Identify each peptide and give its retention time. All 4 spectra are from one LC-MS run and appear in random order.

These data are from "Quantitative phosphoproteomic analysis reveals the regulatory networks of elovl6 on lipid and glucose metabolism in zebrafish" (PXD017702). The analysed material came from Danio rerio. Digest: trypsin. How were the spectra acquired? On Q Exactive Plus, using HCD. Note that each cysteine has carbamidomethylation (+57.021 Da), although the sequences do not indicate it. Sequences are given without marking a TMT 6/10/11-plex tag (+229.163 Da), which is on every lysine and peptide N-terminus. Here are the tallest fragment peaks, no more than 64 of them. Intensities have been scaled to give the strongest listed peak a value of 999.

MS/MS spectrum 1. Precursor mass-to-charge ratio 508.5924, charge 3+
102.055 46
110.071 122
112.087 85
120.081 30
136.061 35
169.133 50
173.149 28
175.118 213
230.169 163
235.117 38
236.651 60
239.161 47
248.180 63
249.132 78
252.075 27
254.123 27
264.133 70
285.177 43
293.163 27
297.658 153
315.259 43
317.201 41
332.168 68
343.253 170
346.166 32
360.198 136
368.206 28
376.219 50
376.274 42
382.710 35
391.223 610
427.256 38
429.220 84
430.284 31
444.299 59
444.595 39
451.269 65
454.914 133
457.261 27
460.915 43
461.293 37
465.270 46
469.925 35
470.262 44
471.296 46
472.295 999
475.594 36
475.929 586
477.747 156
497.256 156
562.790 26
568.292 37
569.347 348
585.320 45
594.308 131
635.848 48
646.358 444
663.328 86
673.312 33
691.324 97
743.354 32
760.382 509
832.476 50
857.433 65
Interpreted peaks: 175.12: y1 +R, 360.20: y3 +AN, 497.26: y4 +H, 249.13: y4^2+, 594.31: y5 +P, 297.66: y5^2+, 343.25: b1 +L, 472.30: b2 +E, 569.35: b3 +P, 663.33: y6-H3PO4, 332.17: y6-H3PO4^2+, 760.38: y7-H3PO4, 857.43: y8-H3PO4, 429.22: y8-H3PO4^2+, 477.75: y9-H3PO4^2+, 832.48: b6-H3PO4, 315.26: a1, 444.30: a2, 475.93: precursor-H3PO4^3+, 235.12: internal-PH, 102.06: immonium E, 110.07: immonium H, 112.09: immonium R-NH3, 230.17: whole tag
Putative peptide: LEPPPS(ph)PHANR, probability 0.99
Eluted at 21.6 min

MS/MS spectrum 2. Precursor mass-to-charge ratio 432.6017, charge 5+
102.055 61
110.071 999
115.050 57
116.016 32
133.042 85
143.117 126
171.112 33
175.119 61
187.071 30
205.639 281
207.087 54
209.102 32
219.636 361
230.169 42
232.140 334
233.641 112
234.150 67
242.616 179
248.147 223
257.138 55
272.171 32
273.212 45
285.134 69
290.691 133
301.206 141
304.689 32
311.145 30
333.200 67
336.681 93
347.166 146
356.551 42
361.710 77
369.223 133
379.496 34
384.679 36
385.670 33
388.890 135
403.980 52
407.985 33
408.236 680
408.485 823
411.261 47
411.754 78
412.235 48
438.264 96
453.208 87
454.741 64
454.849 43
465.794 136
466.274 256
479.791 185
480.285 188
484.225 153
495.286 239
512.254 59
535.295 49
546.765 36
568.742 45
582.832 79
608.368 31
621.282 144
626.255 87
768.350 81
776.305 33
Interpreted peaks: 175.12: y1 +R, 232.14: y2 +G, 347.17: y3 +D, 484.23: y4 +H, 242.62: y4^2+, 621.28: y5 +H, 311.15: y5^2+, 768.35: y6 +F, 384.68: y6^2+, 453.21: y7^2+ +H, 568.74: y9^2+ +CA, 379.50: y9^3+, 626.26: y10^2+ +D, 776.31: y14^2+, 301.21: b1 +A, 438.26: b2 +H, 219.64: b2^2+, 495.29: b3 +G, 248.15: b3^2+, 608.37: b4 +L, 304.69: b4^2+, 333.20: b5^2+ +G, 361.71: b6^2+ +G, 454.74: b8^2+ +GE, 512.25: b9^2+ +D, 273.21: a1, 115.05: internal-GG, 143.12: internal-GL-CO, 171.11: internal-GL, 187.07: internal-GE, 209.10: internal-AH, 257.14: internal-HF-CO, 285.13: internal-HF, 102.06: immonium E, 110.07: immonium H, 133.04: immonium C(cam), 230.17: whole tag
Putative peptide: AHGLGGGEDCAHFHHDGR, probability 0.99
Eluted at 13.6 min

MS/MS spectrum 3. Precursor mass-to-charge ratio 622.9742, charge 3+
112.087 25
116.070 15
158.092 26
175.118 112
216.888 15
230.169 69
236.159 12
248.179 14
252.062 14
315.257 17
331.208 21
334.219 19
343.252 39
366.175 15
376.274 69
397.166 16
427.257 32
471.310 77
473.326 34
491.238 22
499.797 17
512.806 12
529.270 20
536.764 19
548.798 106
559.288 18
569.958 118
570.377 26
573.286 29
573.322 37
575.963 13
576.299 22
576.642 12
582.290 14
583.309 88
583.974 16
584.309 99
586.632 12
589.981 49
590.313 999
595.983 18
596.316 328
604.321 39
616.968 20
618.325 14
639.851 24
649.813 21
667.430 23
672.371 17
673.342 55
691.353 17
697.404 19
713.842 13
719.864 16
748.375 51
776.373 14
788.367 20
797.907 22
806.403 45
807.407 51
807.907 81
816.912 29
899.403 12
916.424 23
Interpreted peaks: 175.12: y1 +R, 331.21: y3 +GV, 491.24: y4 +C, 604.32: y5 +L, 343.25: b1 +L, 471.31: b2 +Q, 697.40: b4 +PE, 427.26: b5^2+ +R, 548.80: b7^2+ +QD, 158.09: y1-NH3, 673.34: y6-H3PO4, 788.37: y7-H3PO4, 916.42: y8-H3PO4, 536.76: y9-H3PO4^2+, 649.81: y11-H3PO4^2+, 713.84: y12-H3PO4^2+, 583.31: b8-H3PO4^2+, 639.85: b9-H3PO4^2+, 719.86: b10-H3PO4^2+, 748.38: b11-H3PO4^2+, 797.91: b12-H3PO4^2+, 315.26: a1, 590.31: precursor-H3PO4^3+, 616.97: precursor-H2O^3+, 112.09: immonium R-NH3, 230.17: whole tag
Putative peptide: LQPERQDS(ph)LCGVR, probability 0.99
Eluted at 25.3 min

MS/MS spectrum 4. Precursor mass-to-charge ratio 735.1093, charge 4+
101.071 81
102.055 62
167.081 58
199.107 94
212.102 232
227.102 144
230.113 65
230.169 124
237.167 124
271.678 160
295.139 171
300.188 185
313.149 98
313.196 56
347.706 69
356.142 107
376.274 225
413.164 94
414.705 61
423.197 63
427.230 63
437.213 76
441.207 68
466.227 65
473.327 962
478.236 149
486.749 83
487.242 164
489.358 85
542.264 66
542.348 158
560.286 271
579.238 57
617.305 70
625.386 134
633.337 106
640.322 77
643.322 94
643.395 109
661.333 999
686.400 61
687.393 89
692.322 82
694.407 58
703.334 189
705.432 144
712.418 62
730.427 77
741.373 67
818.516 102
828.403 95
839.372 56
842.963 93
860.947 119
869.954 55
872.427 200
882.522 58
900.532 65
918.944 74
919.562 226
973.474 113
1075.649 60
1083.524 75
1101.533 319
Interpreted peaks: 376.27: y1 +K, 473.33: y2 +P, 237.17: y2^2+, 640.32: y3 +S(ph), 741.37: y4 +T, 828.40: y5 +S, 414.71: y5^2+, 918.94: y15^2+, 560.29: b3 +NSE, 661.33: b4 +T, 872.43: b6 +PN, 973.47: b7 +T, 1101.53: b8 +Q, 542.35: y3-H3PO4, 271.68: y3-H3PO4^2+, 643.40: y4-H3PO4, 730.43: y5-H3PO4, 900.53: y7-H3PO4, 869.95: y15-H3PO4^2+, 643.32: b4-H2O, 1083.52: b8-H2O, 633.34: a4, 199.11: internal-TP, 212.10: internal-PN, 227.10: internal-PE, 230.11: internal-TQ, 295.14: internal-TPN-H2O, 313.15: internal-TPN, 356.14: internal-PEE, 413.16: internal-PEEG, 441.21: internal-PNTQ, 101.07: immonium Q, 102.06: immonium E, 230.17: whole tag
Putative peptide: NSETPNTQPEEGPSIEGLSTS(ph)PK, probability 0.99
Eluted at 35.9 min